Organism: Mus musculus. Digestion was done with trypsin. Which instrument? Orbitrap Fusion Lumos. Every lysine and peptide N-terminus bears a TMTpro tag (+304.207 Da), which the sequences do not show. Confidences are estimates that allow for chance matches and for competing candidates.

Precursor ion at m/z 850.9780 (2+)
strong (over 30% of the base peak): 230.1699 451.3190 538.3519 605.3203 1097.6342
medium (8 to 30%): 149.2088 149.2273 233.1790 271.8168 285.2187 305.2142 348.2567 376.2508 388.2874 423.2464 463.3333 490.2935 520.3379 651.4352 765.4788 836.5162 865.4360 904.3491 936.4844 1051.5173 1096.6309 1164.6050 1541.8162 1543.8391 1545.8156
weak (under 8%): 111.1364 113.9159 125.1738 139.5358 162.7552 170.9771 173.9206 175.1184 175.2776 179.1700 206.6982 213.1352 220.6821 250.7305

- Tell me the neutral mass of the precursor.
  Neutral mass = 2 × (m/z − 1.00728) = 1699.941 Da.

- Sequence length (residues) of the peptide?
  Its length is 10 residues.

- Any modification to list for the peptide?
  Modifications to report: none.

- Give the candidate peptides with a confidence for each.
  ANDPYANLSK, probability 0.99

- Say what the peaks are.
  cleaved tag at 305.2142, a(1) at 348.2567, b(1) at 376.2508, y(1) at 451.3190, b(2) at 490.2935, y(2)-18 at 520.3379, y(2) at 538.3519, b(3) at 605.3203, y(3) at 651.4352, y(4) at 765.4788, y(5) at 836.5162, b(5) at 865.4360, y(7) at 1096.6309

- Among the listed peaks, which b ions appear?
  b1, b2, b3 and b5.

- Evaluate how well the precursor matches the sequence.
  The m/z calculates to 850.9768, so the error is +1.4 ppm.

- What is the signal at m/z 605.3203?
  The ion at m/z 605.3203 is b(3), corresponding to the first 3 residues (AND), charge 1+.